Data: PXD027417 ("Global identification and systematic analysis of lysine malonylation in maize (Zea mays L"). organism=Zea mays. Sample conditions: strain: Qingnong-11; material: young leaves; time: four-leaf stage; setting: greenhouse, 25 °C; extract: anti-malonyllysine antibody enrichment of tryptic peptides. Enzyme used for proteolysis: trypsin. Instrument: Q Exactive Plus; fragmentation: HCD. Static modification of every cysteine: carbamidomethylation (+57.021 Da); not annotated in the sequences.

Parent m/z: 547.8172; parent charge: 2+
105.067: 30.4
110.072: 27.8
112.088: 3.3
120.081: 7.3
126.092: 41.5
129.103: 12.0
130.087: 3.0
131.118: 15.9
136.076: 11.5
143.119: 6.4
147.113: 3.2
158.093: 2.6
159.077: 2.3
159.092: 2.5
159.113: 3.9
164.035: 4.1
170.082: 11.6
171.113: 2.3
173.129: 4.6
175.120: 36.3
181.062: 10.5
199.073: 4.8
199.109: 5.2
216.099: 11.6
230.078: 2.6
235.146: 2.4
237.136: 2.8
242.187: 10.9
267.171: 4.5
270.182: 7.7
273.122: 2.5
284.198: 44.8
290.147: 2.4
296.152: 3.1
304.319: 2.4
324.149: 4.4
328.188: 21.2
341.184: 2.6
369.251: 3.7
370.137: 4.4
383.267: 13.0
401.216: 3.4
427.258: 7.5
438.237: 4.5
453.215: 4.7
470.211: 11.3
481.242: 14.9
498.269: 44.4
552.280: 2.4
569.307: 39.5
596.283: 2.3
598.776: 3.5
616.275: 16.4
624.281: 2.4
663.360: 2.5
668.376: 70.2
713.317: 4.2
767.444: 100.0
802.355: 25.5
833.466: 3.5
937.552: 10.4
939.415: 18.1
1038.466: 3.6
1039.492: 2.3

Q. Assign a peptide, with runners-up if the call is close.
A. IK(+86.00)VVAPPER (firm)

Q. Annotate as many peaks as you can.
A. y7 = 767.444; y6 = 668.376; y4 = 498.269; y5 = 569.307; y1 = 175.120; b2 = 328.188; y4-NH3 = 481.242; internal VVA = 270.182; b3 = 427.258; internal VA-CO = 143.119; y3 = 401.216; R-NH3 immonium = 112.088; y1-NH3 = 158.093; y5-NH3 = 552.280; internal VA = 171.113

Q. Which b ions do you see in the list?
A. b2 and b3.

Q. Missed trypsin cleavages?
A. No missed cleavages.

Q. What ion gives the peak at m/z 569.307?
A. The peak at m/z 569.307 comes from y5, that is, the last 5 residues (APPER), charge 1+.

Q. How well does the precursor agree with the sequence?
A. Using the theoretical m/z of 547.8139, one obtains an error of +6.1 ppm.